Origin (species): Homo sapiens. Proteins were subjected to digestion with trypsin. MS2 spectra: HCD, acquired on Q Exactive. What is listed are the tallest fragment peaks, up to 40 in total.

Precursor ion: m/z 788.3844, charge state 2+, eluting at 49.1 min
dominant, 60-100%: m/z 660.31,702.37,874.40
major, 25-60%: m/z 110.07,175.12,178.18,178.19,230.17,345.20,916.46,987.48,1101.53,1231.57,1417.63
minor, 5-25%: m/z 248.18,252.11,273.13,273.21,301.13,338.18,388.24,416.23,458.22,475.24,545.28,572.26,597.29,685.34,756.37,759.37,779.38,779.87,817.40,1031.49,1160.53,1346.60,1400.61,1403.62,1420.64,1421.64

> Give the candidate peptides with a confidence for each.
[TMT6plex]-DAEDVDLNHYR
Reliability: almost certain, 99%
Lower-ranked matches: none found

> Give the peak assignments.
110.07: Imm-H | 175.12: y1 | 230.17: tag ion | 252.11: int(NH) | 273.13: int(HY-CO) | 301.13: int(HY) | 338.18: y2 | 345.20: b1 | 388.24: a2 | 416.23: b2 | 458.22: y3-NH3 | 475.24: y3 | 545.28: b3 | 572.26: y4-NH3 | 660.31: b4 | 685.34: y5-NH3 | 702.37: y5 | 759.37: b5 | 779.38: precursor-H2O++ | 779.87: precursor-NH3++ | 817.40: y6 | 874.40: b6 | 916.46: y7 | 987.48: b7 | 1031.49: y8 | 1101.53: b8 | 1160.53: y9 | 1231.57: y10

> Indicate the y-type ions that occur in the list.
y1, y2, y3, y5, y6, y7, y8, y9 and y10.

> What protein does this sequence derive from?
Protein phosphatase 1 regulatory subunit 7 (PPP1R7, Q15435), residues 77 to 87.

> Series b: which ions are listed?
b1, b2, b3, b4, b5, b6, b7 and b8.

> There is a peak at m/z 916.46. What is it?
Ion: y7. m/z: 916.46. Corresponds to the last 7 residues (VDLNHYR), charge 1+.